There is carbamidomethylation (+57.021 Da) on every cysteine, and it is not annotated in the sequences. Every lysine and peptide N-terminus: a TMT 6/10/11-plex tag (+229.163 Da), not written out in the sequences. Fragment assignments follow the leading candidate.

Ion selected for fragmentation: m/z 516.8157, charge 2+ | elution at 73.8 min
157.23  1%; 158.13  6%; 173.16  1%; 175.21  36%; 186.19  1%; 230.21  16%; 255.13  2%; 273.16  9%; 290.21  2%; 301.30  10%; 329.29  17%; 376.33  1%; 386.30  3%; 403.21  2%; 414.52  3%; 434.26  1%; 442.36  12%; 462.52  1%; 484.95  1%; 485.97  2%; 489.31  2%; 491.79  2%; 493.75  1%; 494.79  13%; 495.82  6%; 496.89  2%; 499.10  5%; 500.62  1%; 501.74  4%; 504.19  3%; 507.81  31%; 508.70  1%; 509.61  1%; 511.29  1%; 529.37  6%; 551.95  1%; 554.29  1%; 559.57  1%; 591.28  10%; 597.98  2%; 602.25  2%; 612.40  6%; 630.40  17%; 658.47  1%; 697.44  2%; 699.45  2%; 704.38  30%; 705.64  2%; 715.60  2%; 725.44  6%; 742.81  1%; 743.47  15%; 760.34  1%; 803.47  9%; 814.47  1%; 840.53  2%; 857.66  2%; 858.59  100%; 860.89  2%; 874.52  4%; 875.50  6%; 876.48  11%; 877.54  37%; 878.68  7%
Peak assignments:
  175.21 y1 +R
  504.19 y4 +TID
  591.28 y5 +S
  704.38 y6 +L
  329.29 b1 +V
  442.36 b2 +L
  529.37 b3 +S
  630.40 b4 +T
  743.47 b5 +I
  858.59 b6 +D
  158.13 y1-17
  273.16 y2-17
  386.30 y3-17
  612.40 b4-18
  725.44 b5-18
  301.30 a1
  715.60 a5
  507.81 parent-18^2
Leading candidate: VLSTIDR
Estimated confidence: high
PTMs: only the fixed ones
Elemental formula: C42[13C]4H82N11[15N]O14
Precursor mass error: -0.9 ppm
Explained intensity: 65%
Backbone bonds with an ion: 6 of 6
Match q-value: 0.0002
Protein: 26S proteasome regulatory subunit 6B (PAPYR_3139, A0ABQ8UPX1)
Protein's organism: Paratrimastix pyriformis
Observed mass: 1031.617 Da
Order not shown by the fragments: none

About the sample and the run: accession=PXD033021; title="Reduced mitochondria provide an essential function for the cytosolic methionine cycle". The biological material was derived from Paratrimastix pyriformis. Experimental condition: material: cells; tmt channels: differential centrifugation subcellular fractions (LOPIT). Cleaved with trypsin. Recorded with CID fragmentation (instrument: Orbitrap Fusion). Fragment tolerance: 0.5 m/z.